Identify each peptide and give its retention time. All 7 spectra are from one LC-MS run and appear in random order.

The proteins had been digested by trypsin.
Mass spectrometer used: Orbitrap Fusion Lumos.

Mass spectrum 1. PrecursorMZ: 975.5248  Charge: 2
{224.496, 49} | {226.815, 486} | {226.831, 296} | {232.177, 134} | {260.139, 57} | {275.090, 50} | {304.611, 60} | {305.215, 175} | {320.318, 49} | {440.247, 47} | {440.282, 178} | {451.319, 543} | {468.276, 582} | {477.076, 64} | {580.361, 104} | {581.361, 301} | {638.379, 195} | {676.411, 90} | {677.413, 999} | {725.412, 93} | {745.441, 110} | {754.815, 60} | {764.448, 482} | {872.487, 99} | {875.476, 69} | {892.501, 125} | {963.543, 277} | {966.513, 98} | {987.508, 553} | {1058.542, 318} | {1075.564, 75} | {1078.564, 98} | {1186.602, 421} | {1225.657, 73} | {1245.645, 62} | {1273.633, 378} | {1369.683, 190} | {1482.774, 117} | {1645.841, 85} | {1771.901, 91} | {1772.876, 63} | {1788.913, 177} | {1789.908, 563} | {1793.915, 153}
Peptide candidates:
  [+304.2071]-YLGSFDAQSPEK[+304.2071] [near certain]
Explained peaks:
{224.496, 49} [?] | {226.815, 486} [?] | {226.831, 296} [?] | {232.177, 134} [?] | {260.139, 57} [?] | {275.090, 50} [?] | {304.611, 60} [?] | {305.215, 175} [intact tag] | {320.318, 49} [?] | {440.247, 47} [?] | {440.282, 178} [a1] | {451.319, 543} [y1] | {468.276, 582} [b1] | {477.076, 64} [?] | {580.361, 104} [y2] | {581.361, 301} [b2] | {638.379, 195} [b3] | {676.411, 90} [?] | {677.413, 999} [y3] | {725.412, 93} [b4] | {745.441, 110} [?] | {754.815, 60} [?] | {764.448, 482} [y4] | {872.487, 99} [b5] | {875.476, 69} [y5-NH3] | {892.501, 125} [y5] | {963.543, 277} [y6] | {966.513, 98} [p-H2O²⁺] | {987.508, 553} [b6] | {1058.542, 318} [b7] | {1075.564, 75} [?] | {1078.564, 98} [y7] | {1186.602, 421} [b8] | {1225.657, 73} [?] | {1245.645, 62} [a9] | {1273.633, 378} [b9] | {1369.683, 190} [y10] | {1482.774, 117} [y11] | {1645.841, 85} [?] | {1771.901, 91} [?] | {1772.876, 63} [?] | {1788.913, 177} [?] | {1789.908, 563} [?] | {1793.915, 153} [?]
tR = 66.3 min

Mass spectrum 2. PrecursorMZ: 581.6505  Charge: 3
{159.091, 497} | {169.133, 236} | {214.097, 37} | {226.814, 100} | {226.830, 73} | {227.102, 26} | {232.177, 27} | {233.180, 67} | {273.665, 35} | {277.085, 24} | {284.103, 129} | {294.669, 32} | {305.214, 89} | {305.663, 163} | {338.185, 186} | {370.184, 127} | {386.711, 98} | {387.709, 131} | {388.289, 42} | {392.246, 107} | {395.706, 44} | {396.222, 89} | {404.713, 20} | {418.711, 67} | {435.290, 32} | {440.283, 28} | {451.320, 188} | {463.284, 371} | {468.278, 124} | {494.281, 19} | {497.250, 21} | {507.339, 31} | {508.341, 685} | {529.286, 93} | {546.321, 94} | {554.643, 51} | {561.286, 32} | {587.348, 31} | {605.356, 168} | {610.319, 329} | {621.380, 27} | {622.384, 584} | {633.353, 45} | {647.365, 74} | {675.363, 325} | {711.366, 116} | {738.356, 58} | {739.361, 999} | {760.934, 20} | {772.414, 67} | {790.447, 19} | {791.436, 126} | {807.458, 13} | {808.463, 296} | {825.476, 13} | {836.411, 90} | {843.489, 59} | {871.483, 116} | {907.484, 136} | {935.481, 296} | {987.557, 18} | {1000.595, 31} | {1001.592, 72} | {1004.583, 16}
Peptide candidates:
  [+304.2071]-SAM[+15.9949]EPVWNGK[+304.2071] [near certain]
Explained peaks:
{159.091, 497} [immonium W] | {169.133, 236} [?] | {214.097, 37} [?] | {226.814, 100} [?] | {226.830, 73} [?] | {227.102, 26} [internal EP] | {232.177, 27} [?] | {233.180, 67} [?] | {273.665, 35} [?] | {277.085, 24} [internal M[+15.9949]E] | {284.103, 129} [?] | {294.669, 32} [?] | {305.214, 89} [intact tag] | {305.663, 163} [?] | {338.185, 186} [?] | {370.184, 127} [?] | {386.711, 98} [?] | {387.709, 131} [?] | {388.289, 42} [?] | {392.246, 107} [b1] | {395.706, 44} [?] | {396.222, 89} [y4-NH3²⁺] | {404.713, 20} [?] | {418.711, 67} [?] | {435.290, 32} [a2] | {440.283, 28} [?] | {451.320, 188} [y1] | {463.284, 371} [b2] | {468.278, 124} [?] | {494.281, 19} [y6-NH3²⁺] | {497.250, 21} [internal PVWN] | {507.339, 31} [?] | {508.341, 685} [y2] | {529.286, 93} [?] | {546.321, 94} [b3-CH4SO] | {554.643, 51} [?] | {561.286, 32} [?] | {587.348, 31} [?] | {605.356, 168} [y3-NH3] | {610.319, 329} [b3] | {621.380, 27} [?] | {622.384, 584} [y3] | {633.353, 45} [?] | {647.365, 74} [?] | {675.363, 325} [b4-CH4SO] | {711.366, 116} [a4] | {738.356, 58} [?] | {739.361, 999} [b4] | {760.934, 20} [?] | {772.414, 67} [b5-CH4SO] | {790.447, 19} [y4-H2O] | {791.436, 126} [y4-NH3] | {807.458, 13} [?] | {808.463, 296} [y4] | {825.476, 13} [?] | {836.411, 90} [b5] | {843.489, 59} [?] | {871.483, 116} [b6-CH4SO] | {907.484, 136} [a6] | {935.481, 296} [b6] | {987.557, 18} [y6-NH3] | {1000.595, 31} [?] | {1001.592, 72} [?] | {1004.583, 16} [y6]
tR = 54.8 min

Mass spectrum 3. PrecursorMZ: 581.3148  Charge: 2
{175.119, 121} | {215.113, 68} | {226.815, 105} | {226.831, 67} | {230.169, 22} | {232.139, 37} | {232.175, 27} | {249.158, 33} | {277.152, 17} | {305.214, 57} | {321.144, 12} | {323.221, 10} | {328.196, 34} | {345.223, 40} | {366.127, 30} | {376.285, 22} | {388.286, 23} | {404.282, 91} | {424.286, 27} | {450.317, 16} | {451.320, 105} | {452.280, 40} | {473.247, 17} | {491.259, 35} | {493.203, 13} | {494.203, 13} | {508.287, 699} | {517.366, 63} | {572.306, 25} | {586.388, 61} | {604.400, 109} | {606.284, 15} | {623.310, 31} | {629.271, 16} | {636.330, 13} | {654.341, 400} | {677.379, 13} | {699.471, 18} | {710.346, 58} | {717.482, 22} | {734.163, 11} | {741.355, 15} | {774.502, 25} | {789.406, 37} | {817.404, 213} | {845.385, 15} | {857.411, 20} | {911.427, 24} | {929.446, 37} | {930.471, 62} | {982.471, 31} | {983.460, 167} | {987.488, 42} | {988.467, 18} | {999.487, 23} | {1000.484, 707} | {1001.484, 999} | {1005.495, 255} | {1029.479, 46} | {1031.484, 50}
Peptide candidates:
  [+304.2071]-FSDYLGR [near certain]
Explained peaks:
{175.119, 121} [y1] | {215.113, 68} [y2-NH3] | {226.815, 105} [?] | {226.831, 67} [?] | {230.169, 22} [?] | {232.139, 37} [y2] | {232.175, 27} [?] | {249.158, 33} [?] | {277.152, 17} [?] | {305.214, 57} [intact tag] | {321.144, 12} [?] | {323.221, 10} [?] | {328.196, 34} [y3-NH3] | {345.223, 40} [y3] | {366.127, 30} [internal SDY] | {376.285, 22} [?] | {388.286, 23} [?] | {404.282, 91} [?] | {424.286, 27} [a1] | {450.317, 16} [?] | {451.320, 105} [?] | {452.280, 40} [b1] | {473.247, 17} [?] | {491.259, 35} [y4-NH3] | {493.203, 13} [?] | {494.203, 13} [?] | {508.287, 699} [y4] | {517.366, 63} [?] | {572.306, 25} [p-H2O²⁺] | {586.388, 61} [?] | {604.400, 109} [?] | {606.284, 15} [y5-NH3] | {623.310, 31} [y5] | {629.271, 16} [?] | {636.330, 13} [b3-H2O] | {654.341, 400} [b3] | {677.379, 13} [?] | {699.471, 18} [?] | {710.346, 58} [y6] | {717.482, 22} [?] | {734.163, 11} [?] | {741.355, 15} [?] | {774.502, 25} [?] | {789.406, 37} [a4] | {817.404, 213} [b4] | {845.385, 15} [?] | {857.411, 20} [?] | {911.427, 24} [?] | {929.446, 37} [?] | {930.471, 62} [?] | {982.471, 31} [?] | {983.460, 167} [?] | {987.488, 42} [?] | {988.467, 18} [?] | {999.487, 23} [?] | {1000.484, 707} [?] | {1001.484, 999} [?] | {1005.495, 255} [?] | {1029.479, 46} [?] | {1031.484, 50} [?]
tR = 62.3 min

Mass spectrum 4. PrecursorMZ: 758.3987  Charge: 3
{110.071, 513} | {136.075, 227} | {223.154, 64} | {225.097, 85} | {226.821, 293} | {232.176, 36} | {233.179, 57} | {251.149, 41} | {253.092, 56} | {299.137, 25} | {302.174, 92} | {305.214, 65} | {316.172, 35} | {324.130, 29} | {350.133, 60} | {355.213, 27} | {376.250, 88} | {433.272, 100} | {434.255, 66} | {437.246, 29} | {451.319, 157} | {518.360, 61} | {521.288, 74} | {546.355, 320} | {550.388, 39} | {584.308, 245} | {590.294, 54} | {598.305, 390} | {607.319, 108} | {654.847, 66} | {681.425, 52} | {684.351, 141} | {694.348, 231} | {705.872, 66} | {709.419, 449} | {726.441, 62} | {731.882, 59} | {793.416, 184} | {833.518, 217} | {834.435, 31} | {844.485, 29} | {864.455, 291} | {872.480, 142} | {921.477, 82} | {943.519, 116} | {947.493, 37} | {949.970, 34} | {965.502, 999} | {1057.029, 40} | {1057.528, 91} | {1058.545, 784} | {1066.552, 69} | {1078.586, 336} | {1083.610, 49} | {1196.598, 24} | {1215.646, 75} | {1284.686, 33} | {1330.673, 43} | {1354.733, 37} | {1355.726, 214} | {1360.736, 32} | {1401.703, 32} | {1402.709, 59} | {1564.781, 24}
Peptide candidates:
  [+304.2071]-AGLYYADHITAVSPTYAR [near certain]
Explained peaks:
{110.071, 513} [immonium H] | {136.075, 227} [immonium Y] | {223.154, 64} [internal HI-CO] | {225.097, 85} [internal DH-CO] | {226.821, 293} [?] | {232.176, 36} [?] | {233.179, 57} [?] | {251.149, 41} [internal HI] | {253.092, 56} [internal DH] | {299.137, 25} [?] | {302.174, 92} [?] | {305.214, 65} [intact tag] | {316.172, 35} [?] | {324.130, 29} [internal ADH] | {350.133, 60} [internal YAD] | {355.213, 27} [?] | {376.250, 88} [b1] | {433.272, 100} [b2] | {434.255, 66} [?] | {437.246, 29} [?] | {451.319, 157} [?] | {518.360, 61} [a3] | {521.288, 74} [?] | {546.355, 320} [b3] | {550.388, 39} [?] | {584.308, 245} [?] | {590.294, 54} [y5-NH3] | {598.305, 390} [b8²⁺] | {607.319, 108} [y5] | {654.847, 66} [b9²⁺] | {681.425, 52} [a4] | {684.351, 141} [?] | {694.348, 231} [y6] | {705.872, 66} [?] | {709.419, 449} [b4] | {726.441, 62} [?] | {731.882, 59} [b11-H2O²⁺] | {793.416, 184} [y7] | {833.518, 217} [?] | {834.435, 31} [?] | {844.485, 29} [a5] | {864.455, 291} [y8] | {872.480, 142} [b5] | {921.477, 82} [?] | {943.519, 116} [b6] | {947.493, 37} [y9-H2O] | {949.970, 34} [?] | {965.502, 999} [y9] | {1057.029, 40} [?] | {1057.528, 91} [?] | {1058.545, 784} [b7] | {1066.552, 69} [?] | {1078.586, 336} [y10] | {1083.610, 49} [?] | {1196.598, 24} [?] | {1215.646, 75} [y11] | {1284.686, 33} [?] | {1330.673, 43} [y12] | {1354.733, 37} [?] | {1355.726, 214} [?] | {1360.736, 32} [?] | {1401.703, 32} [y13] | {1402.709, 59} [?] | {1564.781, 24} [y14]
Probably co-isolated: [+304.2071]-ESYPWVK[+304.2071], charge 2, m/z 758.94; its peaks: 451.319 [y1], 521.288 [b2], 550.388 [y2], 684.351 [b3], 833.518 [y4], 1066.552 [b6], 1083.610 [y6]
tR = 66.6 min

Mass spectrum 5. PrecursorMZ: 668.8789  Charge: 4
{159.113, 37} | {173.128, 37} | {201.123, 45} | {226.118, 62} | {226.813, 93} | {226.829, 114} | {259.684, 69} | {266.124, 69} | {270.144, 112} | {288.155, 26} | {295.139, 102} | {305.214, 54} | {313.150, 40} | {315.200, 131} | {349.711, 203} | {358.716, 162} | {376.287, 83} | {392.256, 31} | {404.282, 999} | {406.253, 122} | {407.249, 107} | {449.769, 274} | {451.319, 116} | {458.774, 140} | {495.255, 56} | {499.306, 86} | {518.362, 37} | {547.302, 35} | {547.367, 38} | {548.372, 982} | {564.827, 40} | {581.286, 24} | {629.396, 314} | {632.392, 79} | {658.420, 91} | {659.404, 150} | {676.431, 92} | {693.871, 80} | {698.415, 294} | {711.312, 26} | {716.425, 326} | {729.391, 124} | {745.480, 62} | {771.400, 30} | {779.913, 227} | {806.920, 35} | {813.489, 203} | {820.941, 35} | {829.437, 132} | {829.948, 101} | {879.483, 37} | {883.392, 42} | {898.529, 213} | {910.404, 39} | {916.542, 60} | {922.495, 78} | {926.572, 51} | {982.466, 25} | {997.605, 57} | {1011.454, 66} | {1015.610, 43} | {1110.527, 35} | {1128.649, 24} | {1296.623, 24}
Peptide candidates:
  [+304.2071]-VPQSISVVTAEEMALHQPK[+304.2071] [near certain]
Explained peaks:
{159.113, 37} [?] | {173.128, 37} [internal SI-CO] | {201.123, 45} [internal SI] | {226.118, 62} [internal PQ] | {226.813, 93} [?] | {226.829, 114} [?] | {259.684, 69} [?] | {266.124, 69} [internal HQ] | {270.144, 112} [internal SIS-H2O] | {288.155, 26} [internal SIS] | {295.139, 102} [internal PQS-H2O] | {305.214, 54} [intact tag] | {313.150, 40} [internal PQS] | {315.200, 131} [?] | {349.711, 203} [?] | {358.716, 162} [?] | {376.287, 83} [a1] | {392.256, 31} [?] | {404.282, 999} [b1] | {406.253, 122} [?] | {407.249, 107} [y4²⁺] | {449.769, 274} [?] | {451.319, 116} [y1] | {458.774, 140} [?] | {495.255, 56} [?] | {499.306, 86} [y6²⁺] | {518.362, 37} [?] | {547.302, 35} [?] | {547.367, 38} [?] | {548.372, 982} [y2] | {564.827, 40} [y7²⁺] | {581.286, 24} [?] | {629.396, 314} [b3] | {632.392, 79} [?] | {658.420, 91} [y3-H2O] | {659.404, 150} [y3-NH3] | {676.431, 92} [y3] | {693.871, 80} [y9²⁺] | {698.415, 294} [b4-H2O] | {711.312, 26} [?] | {716.425, 326} [b4] | {729.391, 124} [y10²⁺] | {745.480, 62} [?] | {771.400, 30} [y11-NH3²⁺] | {779.913, 227} [y11²⁺] | {806.920, 35} [?] | {813.489, 203} [y4] | {820.941, 35} [y12-NH3²⁺] | {829.437, 132} [?] | {829.948, 101} [?] | {879.483, 37} [?] | {883.392, 42} [?] | {898.529, 213} [b6-H2O] | {910.404, 39} [?] | {916.542, 60} [b6] | {922.495, 78} [y14²⁺] | {926.572, 51} [y5] | {982.466, 25} [?] | {997.605, 57} [y6] | {1011.454, 66} [?] | {1015.610, 43} [b7] | {1110.527, 35} [?] | {1128.649, 24} [y7] | {1296.623, 24} [?]
tR = 80.4 min

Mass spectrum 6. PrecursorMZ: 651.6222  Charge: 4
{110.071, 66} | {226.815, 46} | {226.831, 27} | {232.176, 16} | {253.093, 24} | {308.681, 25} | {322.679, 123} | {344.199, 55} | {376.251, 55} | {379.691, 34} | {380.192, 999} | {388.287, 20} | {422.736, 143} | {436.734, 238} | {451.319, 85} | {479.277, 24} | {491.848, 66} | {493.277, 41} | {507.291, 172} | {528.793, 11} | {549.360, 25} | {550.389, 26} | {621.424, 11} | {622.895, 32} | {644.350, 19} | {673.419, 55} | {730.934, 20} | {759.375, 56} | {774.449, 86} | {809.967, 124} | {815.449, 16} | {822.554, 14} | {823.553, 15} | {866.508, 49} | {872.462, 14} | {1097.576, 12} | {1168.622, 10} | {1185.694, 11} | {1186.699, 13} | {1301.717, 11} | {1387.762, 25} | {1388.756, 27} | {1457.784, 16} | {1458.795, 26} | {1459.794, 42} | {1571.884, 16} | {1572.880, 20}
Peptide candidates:
  [+304.2071]-AMHDIIASDTFDK[+304.2071]VK[+304.2071] [near certain]
Explained peaks:
{110.071, 66} [immonium H] | {226.815, 46} [?] | {226.831, 27} [?] | {232.176, 16} [?] | {253.093, 24} [internal HD] | {308.681, 25} [?] | {322.679, 123} [b3²⁺] | {344.199, 55} [?] | {376.251, 55} [b1] | {379.691, 34} [?] | {380.192, 999} [b4²⁺] | {388.287, 20} [?] | {422.736, 143} [?] | {436.734, 238} [b5²⁺] | {451.319, 85} [y1] | {479.277, 24} [?] | {491.848, 66} [y3²⁺] | {493.277, 41} [b6²⁺] | {507.291, 172} [b2] | {528.793, 11} [b7²⁺] | {549.360, 25} [y4²⁺] | {550.389, 26} [y2] | {621.424, 11} [?] | {622.895, 32} [y5²⁺] | {644.350, 19} [b3] | {673.419, 55} [y6²⁺] | {730.934, 20} [y7²⁺] | {759.375, 56} [b4] | {774.449, 86} [y8²⁺] | {809.967, 124} [y9²⁺] | {815.449, 16} [?] | {822.554, 14} [?] | {823.553, 15} [?] | {866.508, 49} [y10²⁺] | {872.462, 14} [b5] | {1097.576, 12} [?] | {1168.622, 10} [?] | {1185.694, 11} [?] | {1186.699, 13} [?] | {1301.717, 11} [?] | {1387.762, 25} [?] | {1388.756, 27} [?] | {1457.784, 16} [?] | {1458.795, 26} [?] | {1459.794, 42} [?] | {1571.884, 16} [?] | {1572.880, 20} [?]
tR = 69.7 min

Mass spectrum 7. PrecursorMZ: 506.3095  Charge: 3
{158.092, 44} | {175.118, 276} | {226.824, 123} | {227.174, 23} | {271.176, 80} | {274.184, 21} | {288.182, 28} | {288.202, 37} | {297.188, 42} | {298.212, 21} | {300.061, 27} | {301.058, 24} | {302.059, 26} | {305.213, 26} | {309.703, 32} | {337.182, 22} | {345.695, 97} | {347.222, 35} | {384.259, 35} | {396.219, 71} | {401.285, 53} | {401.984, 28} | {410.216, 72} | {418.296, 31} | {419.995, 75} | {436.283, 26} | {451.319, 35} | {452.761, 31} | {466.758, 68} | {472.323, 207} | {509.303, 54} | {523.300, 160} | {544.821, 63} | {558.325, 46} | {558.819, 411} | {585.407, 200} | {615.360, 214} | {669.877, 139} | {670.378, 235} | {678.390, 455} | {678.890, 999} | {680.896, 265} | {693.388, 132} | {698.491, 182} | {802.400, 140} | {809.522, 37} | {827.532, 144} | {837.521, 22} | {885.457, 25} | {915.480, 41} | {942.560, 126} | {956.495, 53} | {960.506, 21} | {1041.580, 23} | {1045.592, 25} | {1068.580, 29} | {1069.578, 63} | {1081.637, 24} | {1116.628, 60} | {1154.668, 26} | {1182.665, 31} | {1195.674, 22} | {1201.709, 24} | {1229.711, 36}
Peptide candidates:
  [+304.2071]-NRDELLALIR [near certain]
Explained peaks:
{158.092, 44} [y1-NH3] | {175.118, 276} [y1] | {226.824, 123} [?] | {227.174, 23} [internal LL] | {271.176, 80} [y2-NH3] | {274.184, 21} [?] | {288.182, 28} [b2²⁺] | {288.202, 37} [y2] | {297.188, 42} [?] | {298.212, 21} [internal LLA] | {300.061, 27} [?] | {301.058, 24} [?] | {302.059, 26} [?] | {305.213, 26} [intact tag] | {309.703, 32} [?] | {337.182, 22} [b3-NH3²⁺] | {345.695, 97} [b3²⁺] | {347.222, 35} [?] | {384.259, 35} [y3-NH3] | {396.219, 71} [?] | {401.285, 53} [y3] | {401.984, 28} [?] | {410.216, 72} [b4²⁺] | {418.296, 31} [?] | {419.995, 75} [?] | {436.283, 26} [?] | {451.319, 35} [?] | {452.761, 31} [?] | {466.758, 68} [b5²⁺] | {472.323, 207} [y4] | {509.303, 54} [?] | {523.300, 160} [b6²⁺] | {544.821, 63} [?] | {558.325, 46} [b2-NH3] | {558.819, 411} [b7²⁺] | {585.407, 200} [y5] | {615.360, 214} [b8²⁺] | {669.877, 139} [?] | {670.378, 235} [?] | {678.390, 455} [?] | {678.890, 999} [?] | {680.896, 265} [?] | {693.388, 132} [?] | {698.491, 182} [y6] | {802.400, 140} [b4-NH3] | {809.522, 37} [y7-H2O] | {827.532, 144} [y7] | {837.521, 22} [?] | {885.457, 25} [?] | {915.480, 41} [b5-NH3] | {942.560, 126} [y8] | {956.495, 53} [?] | {960.506, 21} [?] | {1041.580, 23} [?] | {1045.592, 25} [b6] | {1068.580, 29} [?] | {1069.578, 63} [?] | {1081.637, 24} [y9-NH3] | {1116.628, 60} [b7] | {1154.668, 26} [?] | {1182.665, 31} [?] | {1195.674, 22} [?] | {1201.709, 24} [?] | {1229.711, 36} [b8]
tR = 71.9 min